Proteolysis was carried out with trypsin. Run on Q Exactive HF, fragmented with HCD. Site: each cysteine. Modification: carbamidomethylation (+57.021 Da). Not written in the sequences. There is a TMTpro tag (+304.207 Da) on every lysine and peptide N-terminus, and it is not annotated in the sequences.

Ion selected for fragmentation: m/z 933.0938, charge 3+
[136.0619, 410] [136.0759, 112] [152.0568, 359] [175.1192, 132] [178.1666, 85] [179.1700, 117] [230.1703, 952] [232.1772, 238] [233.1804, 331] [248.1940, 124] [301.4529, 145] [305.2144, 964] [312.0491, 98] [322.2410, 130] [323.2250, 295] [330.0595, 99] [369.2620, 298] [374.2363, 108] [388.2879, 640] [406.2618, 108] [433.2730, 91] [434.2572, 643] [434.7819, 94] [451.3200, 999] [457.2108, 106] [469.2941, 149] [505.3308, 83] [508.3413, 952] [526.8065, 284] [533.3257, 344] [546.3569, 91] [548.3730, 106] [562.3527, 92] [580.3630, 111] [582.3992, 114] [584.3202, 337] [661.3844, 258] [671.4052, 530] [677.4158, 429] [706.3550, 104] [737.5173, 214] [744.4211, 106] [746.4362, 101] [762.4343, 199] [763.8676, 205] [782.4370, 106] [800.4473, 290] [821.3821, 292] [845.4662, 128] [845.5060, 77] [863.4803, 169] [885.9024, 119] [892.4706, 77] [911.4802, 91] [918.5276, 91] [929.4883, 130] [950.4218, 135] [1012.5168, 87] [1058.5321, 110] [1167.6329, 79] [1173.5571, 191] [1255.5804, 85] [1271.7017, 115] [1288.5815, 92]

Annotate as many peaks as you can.
451.3200 = y1 +K; 508.3413 = y2 +G; 671.4052 = y3 +Y; 800.4473 = y4 +E; 929.4883 = y5 +E; 1058.5321 = y6 +E; 1173.5571 = y7 +D; 1288.5815 = y8 +D; 737.5173 = b1 +K; 369.2620 = b1^2; 434.7819 = b2^2 +M; 782.4370 = y4-H2O; 911.4802 = y5-H2O; 469.2941 = b3-H3PO4^2; 526.8065 = b4-H3PO4^2; 1167.6329 = b5-H3PO4; 584.3202 = b5-H3PO4^2; 706.3550 = b7-H3PO4^2; 763.8676 = b8-H3PO4^2; 821.3821 = b9-H3PO4^2; 885.9024 = b10-H3PO4^2; 950.4218 = b11-H3PO4^2; 136.0759 = immonium Y; 305.2144 = cleaved tag

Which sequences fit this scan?
  KMS[+79.9663]DDDEDDEEEYGK 99%

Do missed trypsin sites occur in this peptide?
Missed after K1; count 1.

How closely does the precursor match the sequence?
The calculated value is m/z 933.0908, and the resulting error is +3.2 ppm.

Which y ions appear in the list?
y1, y2, y3, y4, y5, y6, y7 and y8.

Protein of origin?
Transcription elongation factor SPT6 (Supt6h, Q62383), residues 123 to 137.